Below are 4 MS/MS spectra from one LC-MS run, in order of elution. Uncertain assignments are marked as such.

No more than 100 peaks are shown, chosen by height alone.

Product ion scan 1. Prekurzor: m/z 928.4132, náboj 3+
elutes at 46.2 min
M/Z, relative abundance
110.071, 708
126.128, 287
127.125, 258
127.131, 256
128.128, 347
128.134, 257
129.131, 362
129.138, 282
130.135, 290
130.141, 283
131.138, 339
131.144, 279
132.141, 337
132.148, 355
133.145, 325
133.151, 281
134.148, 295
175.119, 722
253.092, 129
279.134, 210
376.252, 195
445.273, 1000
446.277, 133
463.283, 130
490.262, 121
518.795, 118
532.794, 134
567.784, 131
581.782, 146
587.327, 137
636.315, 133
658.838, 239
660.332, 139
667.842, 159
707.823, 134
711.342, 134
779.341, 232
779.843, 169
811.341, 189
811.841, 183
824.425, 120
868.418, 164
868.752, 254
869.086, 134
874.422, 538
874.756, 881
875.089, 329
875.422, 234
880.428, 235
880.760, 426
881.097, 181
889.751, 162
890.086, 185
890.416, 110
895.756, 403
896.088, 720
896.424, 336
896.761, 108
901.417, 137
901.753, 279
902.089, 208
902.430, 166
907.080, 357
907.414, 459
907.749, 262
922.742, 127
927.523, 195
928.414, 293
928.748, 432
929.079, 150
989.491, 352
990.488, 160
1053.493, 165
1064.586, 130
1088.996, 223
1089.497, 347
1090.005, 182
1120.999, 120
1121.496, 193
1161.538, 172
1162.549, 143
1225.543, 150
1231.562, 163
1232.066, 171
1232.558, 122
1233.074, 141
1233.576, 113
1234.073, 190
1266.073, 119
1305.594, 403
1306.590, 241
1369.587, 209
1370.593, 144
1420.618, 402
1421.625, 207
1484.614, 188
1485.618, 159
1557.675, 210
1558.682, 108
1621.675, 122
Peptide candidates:
1. [TMTpro]-AS[Phospho]PALGSGHHDGSGDSLEM[Oxidation]SSLDR (99%)
Peak labels: {"110.071": "Imm-H", "126.128": "reporter", "127.125": "reporter", "127.131": "reporter", "128.128": "reporter", "128.134": "reporter", "129.131": "reporter", "129.138": "reporter", "130.135": "reporter", "130.141": "reporter", "131.138": "reporter", "131.144": "reporter", "132.141": "reporter", "132.148": "reporter", "133.145": "reporter", "133.151": "reporter", "134.148": "reporter", "175.119": "y1", "253.092": "internal-HD", "376.252": "b1", "445.273": "b2-H3PO4", "446.277": "b2-H3PO4 M+1", "490.262": "y4", "532.794": "b9-H3PO4²⁺", "581.782": "b9²⁺", "658.838": "b11-H3PO4²⁺", "660.332": "y6-CH4SO", "707.823": "b11²⁺", "711.342": "b4", "779.341": "y15-CH4SO²⁺", "779.843": "y15-CH4SO²⁺ M+1", "811.341": "y15²⁺", "811.841": "y15²⁺ M+1", "824.425": "b5", "895.756": "precursor-H3PO4³⁺", "896.088": "precursor-H3PO4³⁺ M+1", "896.424": "precursor-H3PO4³⁺ M+2", "896.761": "precursor-H3PO4³⁺ M+3", "907.080": "precursor-CH4SO³⁺", "907.414": "precursor-CH4SO³⁺ M+1", "907.749": "precursor-CH4SO³⁺ M+2", "922.742": "precursor-NH3³⁺", "928.414": "precursor³⁺", "928.748": "precursor³⁺ M+1", "929.079": "precursor³⁺ M+2", "989.491": "y9-CH4SO", "990.488": "y9-CH4SO M+1", "1053.493": "y9", "1064.586": "b9-H3PO4", "1088.996": "y22-CH4SO²⁺", "1089.497": "y22-CH4SO²⁺ M+1", "1090.005": "y22-CH4SO²⁺ M+2", "1120.999": "y22²⁺", "1121.496": "y22²⁺ M+1", "1161.538": "y11-CH4SO", "1162.549": "y11-CH4SO M+1", "1225.543": "y11", "1305.594": "y13-CH4SO", "1306.590": "y13-CH4SO M+1", "1369.587": "y13", "1370.593": "y13 M+1", "1420.618": "y14-CH4SO", "1421.625": "y14-CH4SO M+1", "1484.614": "y14", "1485.618": "y14 M+1", "1557.675": "y15-CH4SO", "1558.682": "y15-CH4SO M+1", "1621.675": "y15"}

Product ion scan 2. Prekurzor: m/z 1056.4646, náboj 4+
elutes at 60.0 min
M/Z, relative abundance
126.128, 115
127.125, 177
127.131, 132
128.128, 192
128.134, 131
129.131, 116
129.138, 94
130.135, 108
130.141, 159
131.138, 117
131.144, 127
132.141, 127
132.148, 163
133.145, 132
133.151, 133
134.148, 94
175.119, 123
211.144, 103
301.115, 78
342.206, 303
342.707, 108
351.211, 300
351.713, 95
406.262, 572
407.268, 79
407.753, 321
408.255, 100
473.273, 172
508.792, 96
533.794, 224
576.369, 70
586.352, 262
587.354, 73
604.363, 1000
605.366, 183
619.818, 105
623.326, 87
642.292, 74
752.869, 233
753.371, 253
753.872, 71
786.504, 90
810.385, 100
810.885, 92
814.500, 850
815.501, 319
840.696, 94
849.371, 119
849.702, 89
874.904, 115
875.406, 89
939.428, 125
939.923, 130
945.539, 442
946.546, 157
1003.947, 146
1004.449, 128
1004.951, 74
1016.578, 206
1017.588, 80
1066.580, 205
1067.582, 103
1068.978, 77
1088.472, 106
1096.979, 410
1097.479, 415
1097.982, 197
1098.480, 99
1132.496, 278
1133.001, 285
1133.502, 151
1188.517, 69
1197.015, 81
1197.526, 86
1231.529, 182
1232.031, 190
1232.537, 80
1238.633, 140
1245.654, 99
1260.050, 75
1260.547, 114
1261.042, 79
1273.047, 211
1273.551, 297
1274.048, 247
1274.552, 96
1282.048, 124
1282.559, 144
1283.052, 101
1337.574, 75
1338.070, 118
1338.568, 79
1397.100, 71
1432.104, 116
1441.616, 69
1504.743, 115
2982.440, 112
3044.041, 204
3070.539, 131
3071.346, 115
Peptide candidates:
1. [TMTpro]-TPTPLMANDSTETS[Phospho]EAGEEEEDHEGDSENK[TMTpro]ER (95%)
Peak labels: {"126.128": "reporter", "127.125": "reporter", "127.131": "reporter", "128.128": "reporter", "128.134": "reporter", "129.131": "reporter", "129.138": "reporter", "130.135": "reporter", "130.141": "reporter", "131.138": "reporter", "131.144": "reporter", "132.141": "reporter", "132.148": "reporter", "133.145": "reporter", "133.151": "reporter", "134.148": "reporter", "175.119": "y1", "211.144": "internal-PL", "301.115": "internal-AND", "406.262": "b1", "407.268": "b1 M+1", "533.794": "y6²⁺", "576.369": "a3", "586.352": "b3-H2O", "587.354": "b3-H2O M+1", "604.363": "b3", "605.366": "b3 M+1", "619.818": "y8²⁺", "642.292": "internal-PLMAND", "752.869": "y10²⁺", "753.371": "y10²⁺ M+1", "753.872": "y10²⁺ M+2", "786.504": "a5", "810.385": "y11²⁺", "810.885": "y11²⁺ M+1", "814.500": "b5", "815.501": "b5 M+1", "874.904": "y12²⁺", "875.406": "y12²⁺ M+1", "939.428": "y13²⁺", "939.923": "y13²⁺ M+1", "945.539": "b6", "946.546": "b6 M+1", "1003.947": "y14²⁺", "1004.449": "y14²⁺ M+1", "1004.951": "y14²⁺ M+2", "1016.578": "b7", "1017.588": "b7 M+1", "1066.580": "y6", "1067.582": "y6 M+1", "1088.472": "y16-NH3²⁺", "1096.979": "y16²⁺", "1097.479": "y16²⁺ M+1", "1097.982": "y16²⁺ M+2", "1098.480": "y16²⁺ M+3", "1132.496": "y17²⁺", "1133.001": "y17²⁺ M+1", "1133.502": "y17²⁺ M+2", "1197.015": "y18²⁺", "1197.526": "y18²⁺ M+1", "1231.529": "y19-H3PO4²⁺", "1232.031": "y19-H3PO4²⁺ M+1", "1232.537": "y19-H3PO4²⁺ M+2", "1238.633": "y8", "1245.654": "b9", "1282.048": "y20-H3PO4²⁺", "1282.559": "y20-H3PO4²⁺ M+1", "1283.052": "y20-H3PO4²⁺ M+2", "1397.100": "y22-H3PO4²⁺", "1504.743": "y10"}

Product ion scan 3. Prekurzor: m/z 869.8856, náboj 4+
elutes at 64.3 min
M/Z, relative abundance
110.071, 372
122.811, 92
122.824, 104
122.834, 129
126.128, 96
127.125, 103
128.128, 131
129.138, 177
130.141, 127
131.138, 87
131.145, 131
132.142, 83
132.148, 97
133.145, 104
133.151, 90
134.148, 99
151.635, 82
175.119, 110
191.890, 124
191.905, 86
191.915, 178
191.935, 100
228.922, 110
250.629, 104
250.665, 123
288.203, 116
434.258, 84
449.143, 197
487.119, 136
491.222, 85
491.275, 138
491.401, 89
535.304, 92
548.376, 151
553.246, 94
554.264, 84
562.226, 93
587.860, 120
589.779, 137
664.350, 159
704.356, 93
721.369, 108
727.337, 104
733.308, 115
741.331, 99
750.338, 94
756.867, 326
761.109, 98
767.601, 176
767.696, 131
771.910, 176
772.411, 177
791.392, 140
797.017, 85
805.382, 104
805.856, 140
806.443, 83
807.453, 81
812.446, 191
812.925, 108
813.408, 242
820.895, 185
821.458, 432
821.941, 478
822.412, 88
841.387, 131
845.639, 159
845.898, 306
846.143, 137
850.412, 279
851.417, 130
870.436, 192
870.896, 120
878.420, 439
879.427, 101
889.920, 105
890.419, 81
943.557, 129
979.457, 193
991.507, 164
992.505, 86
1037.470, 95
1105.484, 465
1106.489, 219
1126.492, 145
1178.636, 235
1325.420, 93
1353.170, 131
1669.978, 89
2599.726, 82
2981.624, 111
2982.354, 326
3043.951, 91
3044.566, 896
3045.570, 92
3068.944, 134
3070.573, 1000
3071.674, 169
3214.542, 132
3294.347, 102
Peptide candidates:
1. [TMTpro]-ETEGEEQAQYMHVGS[Phospho]C[Carbamidomethyl]QHLSSSAEELR (50%)
2. [TMTpro]-ETEGEEQAQY[Phospho]MHVGSC[Carbamidomethyl]QHLSSSAEELR (50%)
Peak labels for the leading candidate: {"110.071": "Imm-H", "126.128": "reporter", "127.125": "reporter", "128.128": "reporter", "129.138": "reporter", "130.141": "reporter", "131.138": "reporter", "131.145": "reporter", "132.142": "reporter", "132.148": "reporter", "133.145": "reporter", "133.151": "reporter", "134.148": "reporter", "175.119": "y1", "288.203": "y2", "434.258": "b1", "535.304": "b2", "664.350": "b3", "704.356": "y6", "721.369": "b4", "791.392": "y7", "822.412": "a5", "850.412": "b5", "851.417": "b5 M+1", "878.420": "y8", "879.427": "y8 M+1", "889.920": "y16-H3PO4²⁺", "890.419": "y16-H3PO4²⁺ M+1", "979.457": "b6", "991.507": "y9", "992.505": "y9 M+1"}

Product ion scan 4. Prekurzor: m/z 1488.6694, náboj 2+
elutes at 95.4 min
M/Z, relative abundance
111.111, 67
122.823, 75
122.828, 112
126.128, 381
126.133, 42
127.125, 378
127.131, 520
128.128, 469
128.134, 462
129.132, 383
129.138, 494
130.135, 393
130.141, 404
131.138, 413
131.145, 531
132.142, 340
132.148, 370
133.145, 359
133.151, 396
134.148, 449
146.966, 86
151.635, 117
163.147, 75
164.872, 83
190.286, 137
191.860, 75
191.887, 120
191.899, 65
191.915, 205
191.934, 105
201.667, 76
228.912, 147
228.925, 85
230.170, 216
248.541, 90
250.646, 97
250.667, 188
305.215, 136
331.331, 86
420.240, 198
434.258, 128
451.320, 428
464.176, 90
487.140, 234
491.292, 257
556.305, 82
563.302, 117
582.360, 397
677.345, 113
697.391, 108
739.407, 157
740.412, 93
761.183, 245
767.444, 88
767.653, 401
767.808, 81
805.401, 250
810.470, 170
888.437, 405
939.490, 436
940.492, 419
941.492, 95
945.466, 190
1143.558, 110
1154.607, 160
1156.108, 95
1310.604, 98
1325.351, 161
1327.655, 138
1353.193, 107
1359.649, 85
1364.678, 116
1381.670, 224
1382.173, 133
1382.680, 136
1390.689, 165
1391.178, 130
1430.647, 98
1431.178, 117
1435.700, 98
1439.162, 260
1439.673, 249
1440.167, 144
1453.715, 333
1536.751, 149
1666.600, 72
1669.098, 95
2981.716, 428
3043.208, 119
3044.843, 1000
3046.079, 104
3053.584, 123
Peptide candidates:
1. [TMTpro]-EENQT[Phospho]GPTTT[Phospho]PSDTQDLDMK[TMTpro] (70%)
2. [TMTpro]-EENQTGPTT[Phospho]T[Phospho]PSDTQDLDMK[TMTpro] (10%)
3. [TMTpro]-EENQTGPT[Phospho]TT[Phospho]PSDTQDLDMK[TMTpro] (10%)
Peak labels for the leading candidate: {"126.128": "reporter", "126.133": "reporter", "127.125": "reporter", "127.131": "reporter", "128.128": "reporter", "128.134": "reporter", "129.132": "reporter", "129.138": "reporter", "130.135": "reporter", "130.141": "reporter", "131.138": "reporter", "131.145": "reporter", "132.142": "reporter", "132.148": "reporter", "133.145": "reporter", "133.151": "reporter", "134.148": "reporter", "305.215": "cleaved tag", "434.258": "b1", "451.320": "y1", "563.302": "b2", "582.360": "y2", "677.345": "b3", "697.391": "y3", "805.401": "b4", "810.470": "y4", "888.437": "b5-H3PO4", "945.466": "b6-H3PO4", "1143.558": "b8-H3PO4", "1154.607": "y7", "1435.700": "y10-H2O", "1453.715": "y10", "1536.751": "y11-H3PO4"}

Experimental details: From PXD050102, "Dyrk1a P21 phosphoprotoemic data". Organism: Mus musculus. Proteolytic enzyme: trypsin. MS2 spectra: HCD, acquired on Orbitrap Fusion.